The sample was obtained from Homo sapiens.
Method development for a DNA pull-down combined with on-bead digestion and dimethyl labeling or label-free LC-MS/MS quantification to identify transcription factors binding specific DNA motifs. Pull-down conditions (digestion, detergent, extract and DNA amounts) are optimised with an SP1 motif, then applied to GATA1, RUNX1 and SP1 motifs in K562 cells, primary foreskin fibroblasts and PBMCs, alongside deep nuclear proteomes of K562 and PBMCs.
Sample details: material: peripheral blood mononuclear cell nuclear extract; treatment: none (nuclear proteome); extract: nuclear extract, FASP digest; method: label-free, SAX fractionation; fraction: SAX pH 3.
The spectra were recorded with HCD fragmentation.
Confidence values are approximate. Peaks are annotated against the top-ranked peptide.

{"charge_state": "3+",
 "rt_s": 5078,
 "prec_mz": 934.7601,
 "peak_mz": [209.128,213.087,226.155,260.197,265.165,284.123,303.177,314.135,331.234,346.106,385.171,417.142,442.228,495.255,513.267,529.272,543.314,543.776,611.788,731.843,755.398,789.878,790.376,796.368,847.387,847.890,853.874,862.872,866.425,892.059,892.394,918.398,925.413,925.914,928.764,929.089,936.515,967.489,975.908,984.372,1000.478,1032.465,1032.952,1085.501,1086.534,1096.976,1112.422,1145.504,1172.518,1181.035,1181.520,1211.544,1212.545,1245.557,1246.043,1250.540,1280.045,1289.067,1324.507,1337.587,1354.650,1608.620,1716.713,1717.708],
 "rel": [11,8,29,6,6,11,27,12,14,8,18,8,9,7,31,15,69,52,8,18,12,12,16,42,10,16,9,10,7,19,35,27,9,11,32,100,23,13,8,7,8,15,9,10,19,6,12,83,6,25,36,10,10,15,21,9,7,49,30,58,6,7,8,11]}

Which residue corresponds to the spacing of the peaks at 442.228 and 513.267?
Difference 71.039, in line with alanine (A) (residue mass 71.037).

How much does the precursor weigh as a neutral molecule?
By the relation M = (m/z − 1.00728) × 3, M is 2801.258 Da.

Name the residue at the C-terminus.
It is arginine (R).

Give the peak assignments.
303.177 → y2
529.272 → y4
1086.534 → y8
543.776 → y8^2
731.843 → y12^2
796.368 → y13^2
853.874 → y14^2
918.398 → y15^2
975.908 → y16^2
1032.465 → y17^2
1096.976 → y18^2
1145.504 → y19^2
1181.035 → y20^2
1245.557 → y21^2
1289.067 → y22^2
1337.587 → y23^2
892.059 → y23^3
226.155 → b2
442.228 → b4
513.267 → b5
1211.544 → b11
1716.713 → b16
1250.540 → b22^2
1172.518 → y20-NH3^2
1280.045 → y22-H2O^2
209.128 → b2-NH3
495.255 → b5-H2O
928.764 → precursor-H2O^3
929.089 → precursor-NH3^3
314.135 → int. PSE
385.171 → int. PSEA
892.394 → y23^3 13C
1212.545 → b11 13C
1717.708 → b16 13C

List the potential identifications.
KPSEAPELDEDEGFGDWSQRPEQR (confidence 99%)